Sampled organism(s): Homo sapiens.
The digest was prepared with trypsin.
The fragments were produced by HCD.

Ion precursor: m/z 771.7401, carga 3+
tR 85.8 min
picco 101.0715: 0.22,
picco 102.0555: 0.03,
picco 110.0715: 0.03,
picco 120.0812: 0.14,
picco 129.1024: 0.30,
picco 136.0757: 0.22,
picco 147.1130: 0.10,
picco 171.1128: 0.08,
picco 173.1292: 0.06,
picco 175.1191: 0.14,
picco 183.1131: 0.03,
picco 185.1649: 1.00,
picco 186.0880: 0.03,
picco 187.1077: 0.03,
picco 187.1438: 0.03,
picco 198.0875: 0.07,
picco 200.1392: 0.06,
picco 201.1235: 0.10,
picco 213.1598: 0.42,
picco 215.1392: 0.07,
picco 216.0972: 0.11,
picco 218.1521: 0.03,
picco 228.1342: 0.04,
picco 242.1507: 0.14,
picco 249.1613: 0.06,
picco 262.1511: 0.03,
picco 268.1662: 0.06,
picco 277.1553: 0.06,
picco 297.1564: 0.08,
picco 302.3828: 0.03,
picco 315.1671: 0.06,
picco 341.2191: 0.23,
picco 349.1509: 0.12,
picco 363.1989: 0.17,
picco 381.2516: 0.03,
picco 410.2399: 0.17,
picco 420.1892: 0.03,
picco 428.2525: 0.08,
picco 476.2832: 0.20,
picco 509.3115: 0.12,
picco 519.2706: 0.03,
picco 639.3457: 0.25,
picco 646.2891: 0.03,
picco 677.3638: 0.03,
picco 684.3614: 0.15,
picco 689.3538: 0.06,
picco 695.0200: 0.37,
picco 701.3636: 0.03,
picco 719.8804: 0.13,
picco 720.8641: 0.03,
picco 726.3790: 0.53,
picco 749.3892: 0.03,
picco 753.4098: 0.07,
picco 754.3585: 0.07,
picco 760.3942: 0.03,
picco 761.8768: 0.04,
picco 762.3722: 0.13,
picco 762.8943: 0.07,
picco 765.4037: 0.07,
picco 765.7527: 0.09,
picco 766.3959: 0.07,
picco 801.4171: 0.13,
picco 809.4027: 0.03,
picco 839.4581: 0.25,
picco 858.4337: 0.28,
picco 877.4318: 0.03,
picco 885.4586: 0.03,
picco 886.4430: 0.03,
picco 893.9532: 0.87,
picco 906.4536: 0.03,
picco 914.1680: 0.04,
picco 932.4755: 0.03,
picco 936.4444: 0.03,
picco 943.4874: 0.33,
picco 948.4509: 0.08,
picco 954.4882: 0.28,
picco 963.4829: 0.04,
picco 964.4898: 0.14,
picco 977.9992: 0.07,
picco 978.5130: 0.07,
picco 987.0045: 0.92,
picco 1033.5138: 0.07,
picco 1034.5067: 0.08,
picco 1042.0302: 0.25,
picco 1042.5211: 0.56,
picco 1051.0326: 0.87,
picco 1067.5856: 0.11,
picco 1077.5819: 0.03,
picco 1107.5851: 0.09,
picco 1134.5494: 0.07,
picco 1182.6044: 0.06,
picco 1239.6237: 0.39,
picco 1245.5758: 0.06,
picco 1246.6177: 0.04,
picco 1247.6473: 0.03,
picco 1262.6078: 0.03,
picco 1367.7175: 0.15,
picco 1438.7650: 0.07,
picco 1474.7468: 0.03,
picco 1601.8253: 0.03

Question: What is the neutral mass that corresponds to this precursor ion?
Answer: 2312.198 Da, the result of (m/z minus 1.00728) times 3.

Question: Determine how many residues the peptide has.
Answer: It has 21 residues.

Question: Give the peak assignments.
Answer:
y1 +R	175.1191
y2 +S	262.1511
y3 +T	363.1989
y4 +I	476.2832
y5 +Y	639.3457
y6 +S	726.3790
y7 +I	839.4581
y8 +D	954.4882
y10 +DL	1182.6044
y11 +G	1239.6237
y12 +K	1367.7175
y12 2+	684.3614
y13 +A	1438.7650
y13 2+	719.8804
y14 +Y	1601.8253
y14 2+	801.4171
y15 2+ +N	858.4337
y16 2+ +A	893.9532
y17 2+ +V	943.4874
y18 2+ +S	987.0045
y19 2+ +Q	1051.0326
y20 2+ +I	1107.5851
b2 +VI	213.1598
b3 +Q	341.2191
b4 +S	428.2525
b14	1474.7468
y18-H2O 2+	977.9992
y19-H2O 2+	1042.0302
y19-NH3 2+	1042.5211
b4-H2O	410.2399
b5-H2O	509.3115
a2	185.1649
internal-VA	171.1128
internal-IS-CO	173.1292
internal-IS-H2O	183.1131
internal-AN	186.0880
internal-SV	187.1077
internal-IT-CO	187.1438
internal-QS-H2O	198.0875
internal-AK	200.1392
internal-IS	201.1235
internal-IT	215.1392
internal-QS	216.0972
internal-IQ	242.1507
internal-YI-CO	249.1613
internal-YI	277.1553
internal-QSV-H2O	297.1564
internal-QSV	315.1671
internal-ANY	349.1509
internal-ANYA	420.1892
Imm-Q	101.0715
Imm-Y	136.0757

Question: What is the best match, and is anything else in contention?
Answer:
1. VIQSVANYAKGDLDISYITSR [0.99]

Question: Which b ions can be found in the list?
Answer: b2, b3, b4 and b14.

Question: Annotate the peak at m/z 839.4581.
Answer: Peak at m/z 839.4581, assigned y7: the last 7 residues (ISYITSR), charge 1+.

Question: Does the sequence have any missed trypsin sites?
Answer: Yes, 1; the enzyme did not cut after K10.